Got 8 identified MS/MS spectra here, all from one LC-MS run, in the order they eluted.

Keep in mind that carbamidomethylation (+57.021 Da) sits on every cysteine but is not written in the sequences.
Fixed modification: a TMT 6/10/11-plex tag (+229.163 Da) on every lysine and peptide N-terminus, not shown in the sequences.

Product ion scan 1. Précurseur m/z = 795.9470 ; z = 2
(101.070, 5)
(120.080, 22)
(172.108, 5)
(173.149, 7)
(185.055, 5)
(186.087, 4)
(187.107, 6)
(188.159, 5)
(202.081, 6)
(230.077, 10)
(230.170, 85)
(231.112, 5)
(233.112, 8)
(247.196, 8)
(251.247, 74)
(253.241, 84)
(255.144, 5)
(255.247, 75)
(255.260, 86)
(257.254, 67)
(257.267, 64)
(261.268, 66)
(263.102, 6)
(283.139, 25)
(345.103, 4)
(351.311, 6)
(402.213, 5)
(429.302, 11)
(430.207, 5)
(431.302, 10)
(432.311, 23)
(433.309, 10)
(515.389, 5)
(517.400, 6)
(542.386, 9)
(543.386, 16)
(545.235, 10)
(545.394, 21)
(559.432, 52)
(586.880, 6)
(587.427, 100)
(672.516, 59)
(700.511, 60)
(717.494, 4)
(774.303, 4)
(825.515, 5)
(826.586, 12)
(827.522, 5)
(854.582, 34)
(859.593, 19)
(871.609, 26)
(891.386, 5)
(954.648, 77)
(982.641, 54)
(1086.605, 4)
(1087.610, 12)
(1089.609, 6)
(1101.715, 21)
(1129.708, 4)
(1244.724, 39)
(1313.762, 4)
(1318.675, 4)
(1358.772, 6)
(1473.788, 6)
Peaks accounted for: 233.112 = y2 +DV | 891.386 = y8 | 587.427 = b1 +K | 700.511 = b2 +L | 854.582 = b4 +PG | 982.641 = b5 +Q | 1129.708 = b6 +F | 1244.724 = b7 +D | 1358.772 = b8 +N | 1473.788 = b9 +D | 559.432 = a1 | 672.516 = a2 | 826.586 = a4 | 954.648 = a5 | 1101.715 = a6 | 283.139 = internal PGQ | 345.103 = internal DND | 430.207 = internal PGQF | 545.235 = internal PGQFD | 101.070 = imm(Q) | 120.080 = imm(F) | 230.170 = whole tag
Peptide call: KLPGQFDNDV (confidence 0.99)

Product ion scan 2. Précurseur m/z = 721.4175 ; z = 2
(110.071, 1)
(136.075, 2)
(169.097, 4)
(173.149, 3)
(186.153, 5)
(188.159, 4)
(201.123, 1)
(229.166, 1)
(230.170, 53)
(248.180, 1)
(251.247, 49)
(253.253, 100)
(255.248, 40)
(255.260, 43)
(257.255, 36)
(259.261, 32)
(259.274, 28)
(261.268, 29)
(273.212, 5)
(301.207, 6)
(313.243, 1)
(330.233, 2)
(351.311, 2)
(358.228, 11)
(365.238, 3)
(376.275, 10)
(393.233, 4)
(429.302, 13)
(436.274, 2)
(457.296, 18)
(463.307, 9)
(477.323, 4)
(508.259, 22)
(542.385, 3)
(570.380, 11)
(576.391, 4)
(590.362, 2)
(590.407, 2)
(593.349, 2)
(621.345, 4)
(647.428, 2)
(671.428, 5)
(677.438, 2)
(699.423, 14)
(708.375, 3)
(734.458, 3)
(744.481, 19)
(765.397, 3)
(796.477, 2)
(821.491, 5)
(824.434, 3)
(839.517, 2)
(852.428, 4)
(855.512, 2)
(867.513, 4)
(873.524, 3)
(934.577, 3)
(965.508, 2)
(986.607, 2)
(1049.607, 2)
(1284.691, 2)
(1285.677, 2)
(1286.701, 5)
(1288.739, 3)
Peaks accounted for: 376.275 = y1 +K | 477.323 = y2 +T | 590.407 = y3 +L | 677.438 = y4 +S | 734.458 = y5 +G | 821.491 = y6 +S | 934.577 = y7 +I | 1049.607 = y8 +D | 393.233 = b1 +Y | 508.259 = b2 +D | 621.345 = b3 +I | 708.375 = b4 +S | 765.397 = b5 +G | 852.428 = b6 +S | 965.508 = b7 +L | 365.238 = a1 | 593.349 = a3 | 824.434 = a6 | 136.075 = imm(Y) | 230.170 = whole tag
Peptide call: YDISGSLTK (confidence 0.90)
Probable co-eluting peptide: AGVLEPAISK/2 at m/z 721.95, with 358.228 = b2 | 457.296 = b3 | 463.307 = y2 | 570.380 = b4 | 576.391 = y3 | 647.428 = y4 | 699.423 = b5 | 744.481 = y5 | 796.477 = b6 | 867.513 = b7 | 873.524 = y6 | 986.607 = y7

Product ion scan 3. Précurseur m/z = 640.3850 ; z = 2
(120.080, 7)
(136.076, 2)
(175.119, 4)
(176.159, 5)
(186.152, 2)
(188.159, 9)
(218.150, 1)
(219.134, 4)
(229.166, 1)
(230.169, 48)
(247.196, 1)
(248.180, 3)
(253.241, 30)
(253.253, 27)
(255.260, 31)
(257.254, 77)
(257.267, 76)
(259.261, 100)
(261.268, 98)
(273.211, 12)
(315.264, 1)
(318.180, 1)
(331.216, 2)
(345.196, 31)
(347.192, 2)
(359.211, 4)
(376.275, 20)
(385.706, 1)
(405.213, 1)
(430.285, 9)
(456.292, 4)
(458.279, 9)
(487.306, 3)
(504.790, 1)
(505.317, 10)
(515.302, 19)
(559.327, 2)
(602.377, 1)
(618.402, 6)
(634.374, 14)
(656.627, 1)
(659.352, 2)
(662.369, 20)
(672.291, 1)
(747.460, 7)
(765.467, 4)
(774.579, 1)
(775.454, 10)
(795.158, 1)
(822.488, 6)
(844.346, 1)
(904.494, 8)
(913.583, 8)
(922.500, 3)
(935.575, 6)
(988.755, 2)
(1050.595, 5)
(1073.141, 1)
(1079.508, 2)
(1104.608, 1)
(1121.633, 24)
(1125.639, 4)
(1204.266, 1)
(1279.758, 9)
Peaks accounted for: 376.275 = y1 +K | 505.317 = y2 +E | 618.402 = y3 +L | 765.467 = y4 +F | 822.488 = y5 +G | 935.575 = y6 +L | 345.196 = b1 +D | 458.279 = b2 +L | 515.302 = b3 +G | 662.369 = b4 +F | 775.454 = b5 +L | 904.494 = b6 +E | 747.460 = y4-H2O | 430.285 = a2 | 487.306 = a3 | 634.374 = a4 | 1279.758 = precursor | 318.180 = internal LGF | 120.080 = imm(F) | 230.169 = whole tag
Peptide call: DLGFLEK (confidence 0.99)

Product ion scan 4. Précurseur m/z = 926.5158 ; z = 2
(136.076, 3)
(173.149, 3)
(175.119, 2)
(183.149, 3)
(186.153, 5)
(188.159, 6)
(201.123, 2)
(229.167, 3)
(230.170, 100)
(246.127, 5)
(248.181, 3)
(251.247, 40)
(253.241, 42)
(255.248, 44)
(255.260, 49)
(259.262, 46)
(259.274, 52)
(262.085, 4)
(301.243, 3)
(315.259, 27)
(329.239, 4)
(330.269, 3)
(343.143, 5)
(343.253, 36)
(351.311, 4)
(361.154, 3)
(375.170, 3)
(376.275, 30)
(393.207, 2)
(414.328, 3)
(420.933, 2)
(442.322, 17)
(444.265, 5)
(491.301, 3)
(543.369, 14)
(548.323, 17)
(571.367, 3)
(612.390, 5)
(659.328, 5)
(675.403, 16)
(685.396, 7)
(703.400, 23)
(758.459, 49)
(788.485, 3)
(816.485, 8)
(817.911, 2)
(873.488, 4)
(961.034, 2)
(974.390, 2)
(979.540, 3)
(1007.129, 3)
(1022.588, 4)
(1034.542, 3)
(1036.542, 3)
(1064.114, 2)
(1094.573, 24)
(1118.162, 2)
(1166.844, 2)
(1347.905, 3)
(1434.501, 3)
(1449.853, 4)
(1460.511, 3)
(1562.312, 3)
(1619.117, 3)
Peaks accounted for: 376.275 = y1 +K | 491.301 = y2 +D | 548.323 = y3 +G | 758.459 = y5 +PI | 873.488 = y6 +D | 1036.542 = y7 +Y | 343.253 = b1 +I | 442.322 = b2 +V | 543.369 = b3 +T | 703.400 = b4 +C | 816.485 = b5 +I | 979.540 = b6 +Y | 1094.573 = b7 +D | 685.396 = b4-H2O | 315.259 = a1 | 414.328 = a2 | 675.403 = a4 | 788.485 = a5 | 343.143 = internal VTC-H2O | 361.154 = internal VTC | 375.170 = internal TCI | 136.076 = imm(Y) | 230.170 = whole tag
Peptide call: IVTCIYDPIGDK (confidence 0.99)

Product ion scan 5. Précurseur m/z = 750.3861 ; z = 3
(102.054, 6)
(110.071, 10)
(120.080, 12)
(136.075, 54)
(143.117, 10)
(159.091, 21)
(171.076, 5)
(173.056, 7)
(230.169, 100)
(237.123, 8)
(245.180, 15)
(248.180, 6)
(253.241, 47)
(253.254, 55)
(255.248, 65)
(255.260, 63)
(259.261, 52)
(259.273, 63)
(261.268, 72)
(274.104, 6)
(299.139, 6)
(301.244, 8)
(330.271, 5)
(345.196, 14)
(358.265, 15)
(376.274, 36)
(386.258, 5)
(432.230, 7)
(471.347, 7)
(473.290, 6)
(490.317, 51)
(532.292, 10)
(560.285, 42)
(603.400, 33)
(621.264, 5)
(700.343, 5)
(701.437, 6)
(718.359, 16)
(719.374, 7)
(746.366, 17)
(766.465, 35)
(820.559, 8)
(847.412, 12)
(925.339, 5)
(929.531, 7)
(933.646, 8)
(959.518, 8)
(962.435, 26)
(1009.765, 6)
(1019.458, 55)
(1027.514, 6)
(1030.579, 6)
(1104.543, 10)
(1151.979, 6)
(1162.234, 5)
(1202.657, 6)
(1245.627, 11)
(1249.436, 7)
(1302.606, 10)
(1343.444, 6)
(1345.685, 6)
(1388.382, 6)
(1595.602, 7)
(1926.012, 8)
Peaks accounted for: 376.274 = y1 +K | 490.317 = y2 +N | 603.400 = y3 +I | 766.465 = y4 +Y | 929.531 = y5 +Y | 1030.579 = y6 +T | 345.196 = b1 +D | 432.230 = b2 +S | 560.285 = b3 +Q | 746.366 = b4 +W | 847.412 = b5 +T | 962.435 = b6 +D | 1019.458 = b7 +G | 358.265 = y1-H2O | 473.290 = y2-NH3 | 1302.606 = b10-H2O | 532.292 = a3 | 274.104 = internal TDG | 136.075 = imm(Y) | 159.091 = imm(W) | 230.169 = whole tag
Peptide call: DSQWTDGLSTYYINK (confidence 0.99)

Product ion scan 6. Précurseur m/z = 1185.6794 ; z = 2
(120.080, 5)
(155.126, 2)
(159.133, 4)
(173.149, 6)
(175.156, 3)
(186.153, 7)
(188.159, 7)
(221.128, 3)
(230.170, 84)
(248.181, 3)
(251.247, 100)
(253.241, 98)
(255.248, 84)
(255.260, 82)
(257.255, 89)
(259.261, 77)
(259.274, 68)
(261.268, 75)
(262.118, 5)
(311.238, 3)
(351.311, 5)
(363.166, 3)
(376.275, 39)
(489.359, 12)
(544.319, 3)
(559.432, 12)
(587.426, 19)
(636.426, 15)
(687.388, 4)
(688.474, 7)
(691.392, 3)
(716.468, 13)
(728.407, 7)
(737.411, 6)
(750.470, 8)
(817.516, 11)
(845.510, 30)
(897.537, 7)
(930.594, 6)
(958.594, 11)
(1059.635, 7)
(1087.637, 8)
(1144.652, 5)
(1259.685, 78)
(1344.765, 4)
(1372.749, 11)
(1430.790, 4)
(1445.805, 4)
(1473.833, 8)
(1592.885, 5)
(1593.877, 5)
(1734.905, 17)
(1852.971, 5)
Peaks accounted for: 376.275 = y1 +K | 489.359 = y2 +I | 636.426 = y3 +F | 750.470 = y4 +N | 897.537 = y5 +F | 587.426 = b1 +K | 716.468 = b2 +E | 845.510 = b3 +E | 958.594 = b4 +I | 1087.637 = b5 +E | 1144.652 = b6 +G | 1259.685 = b7 +D | 737.411 = b9²⁺ +LT | 728.407 = b9-H2O²⁺ | 559.432 = a1 | 688.474 = a2 | 817.516 = a3 | 930.594 = a4 | 1059.635 = a5 | 363.166 = internal TFN | 120.080 = imm(F) | 230.170 = whole tag
Peptide call: KEEIEGDLTFNFIK (confidence 0.99)

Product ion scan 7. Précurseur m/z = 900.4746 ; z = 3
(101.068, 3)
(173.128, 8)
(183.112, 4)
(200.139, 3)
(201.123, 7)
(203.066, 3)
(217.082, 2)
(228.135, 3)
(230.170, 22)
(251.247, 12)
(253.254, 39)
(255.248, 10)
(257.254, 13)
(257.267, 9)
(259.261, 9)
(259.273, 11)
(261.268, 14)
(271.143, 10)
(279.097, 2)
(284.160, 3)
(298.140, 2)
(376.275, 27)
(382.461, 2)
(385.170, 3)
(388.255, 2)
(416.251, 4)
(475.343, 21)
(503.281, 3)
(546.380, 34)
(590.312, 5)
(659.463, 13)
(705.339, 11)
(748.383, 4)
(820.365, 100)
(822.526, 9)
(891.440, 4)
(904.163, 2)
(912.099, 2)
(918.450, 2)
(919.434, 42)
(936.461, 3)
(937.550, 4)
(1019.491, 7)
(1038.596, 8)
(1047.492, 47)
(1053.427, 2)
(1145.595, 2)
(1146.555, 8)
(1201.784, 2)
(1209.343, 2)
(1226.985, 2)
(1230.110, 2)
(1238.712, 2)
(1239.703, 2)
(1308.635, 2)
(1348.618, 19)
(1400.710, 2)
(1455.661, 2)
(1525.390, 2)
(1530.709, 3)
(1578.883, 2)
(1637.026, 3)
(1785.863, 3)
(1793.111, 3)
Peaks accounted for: 376.275 = y1 +K | 475.343 = y2 +V | 546.380 = y3 +A | 659.463 = y4 +I | 822.526 = y5 +Y | 937.550 = y6 +D | 1038.596 = y7 +T | 1238.712 = y9 +SL | 416.251 = b1 +W | 503.281 = b2 +S | 590.312 = b3 +S | 705.339 = b4 +D | 820.365 = b5 +D | 919.434 = b6 +V | 1047.492 = b7 +Q | 1146.555 = b8 +V | 1348.618 = b10 +SD | 388.255 = a1 | 891.440 = a6 | 1019.491 = a7 | 173.128 = internal IS-CO | 183.112 = internal IS-H2O | 200.139 = internal VQ-CO | 201.123 = internal IS | 203.066 = internal SD | 217.082 = internal TD | 228.135 = internal VQ | 279.097 = internal DY | 230.170 = whole tag
Peptide call: WSSDDVQVSDISLTDYIAVK (confidence 0.99)

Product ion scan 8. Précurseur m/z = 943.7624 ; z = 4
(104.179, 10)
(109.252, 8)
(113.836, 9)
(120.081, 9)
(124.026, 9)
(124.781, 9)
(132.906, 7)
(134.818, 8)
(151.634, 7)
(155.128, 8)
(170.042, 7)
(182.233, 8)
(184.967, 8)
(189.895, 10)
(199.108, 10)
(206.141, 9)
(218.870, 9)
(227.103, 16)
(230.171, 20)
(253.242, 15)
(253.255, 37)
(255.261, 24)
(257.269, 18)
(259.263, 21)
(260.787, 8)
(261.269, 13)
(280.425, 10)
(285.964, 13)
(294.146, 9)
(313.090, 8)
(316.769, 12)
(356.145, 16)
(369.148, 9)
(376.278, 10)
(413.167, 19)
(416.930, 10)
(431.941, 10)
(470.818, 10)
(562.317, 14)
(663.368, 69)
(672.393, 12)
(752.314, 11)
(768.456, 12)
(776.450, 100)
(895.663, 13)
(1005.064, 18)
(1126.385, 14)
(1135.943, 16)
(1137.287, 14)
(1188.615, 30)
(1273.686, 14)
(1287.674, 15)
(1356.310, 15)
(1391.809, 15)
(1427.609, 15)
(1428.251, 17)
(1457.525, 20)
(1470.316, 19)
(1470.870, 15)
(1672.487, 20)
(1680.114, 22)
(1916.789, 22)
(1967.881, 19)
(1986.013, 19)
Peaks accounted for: 376.278 = y1 +K | 1391.809 = y8 | 1005.064 = y13²⁺ | 562.317 = b3 +ANF | 663.368 = b4 +T | 776.450 = b5 +L | 1188.615 = b9 | 1287.674 = b10 +V | 356.145 = internal PEE | 413.167 = internal PEEG | 120.081 = imm(F) | 230.171 = whole tag
Peptide call: ANFTLPEEGVLFDTVEFIELDKEEATK (confidence 0.90)

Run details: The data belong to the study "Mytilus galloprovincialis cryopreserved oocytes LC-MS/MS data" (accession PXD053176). The sample was prepared from Mytilus galloprovincialis. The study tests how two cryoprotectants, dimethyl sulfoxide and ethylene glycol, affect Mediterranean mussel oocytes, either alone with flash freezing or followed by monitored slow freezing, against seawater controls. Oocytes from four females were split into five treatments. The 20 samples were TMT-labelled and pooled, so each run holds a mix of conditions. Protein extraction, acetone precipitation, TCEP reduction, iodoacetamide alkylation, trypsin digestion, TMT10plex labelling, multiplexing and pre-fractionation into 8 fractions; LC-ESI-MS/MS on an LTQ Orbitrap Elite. Conditions of this sample: material: oocytes; multiplexed conditions: seawater control, DMSO 1.5 M, ethylene glycol 1.5 M, each cryoprotectant with flash freezing or monitored slow freezing; fraction: 5. Proteins were proteolysed with trypsin. The spectra were recorded on LTQ Orbitrap Elite.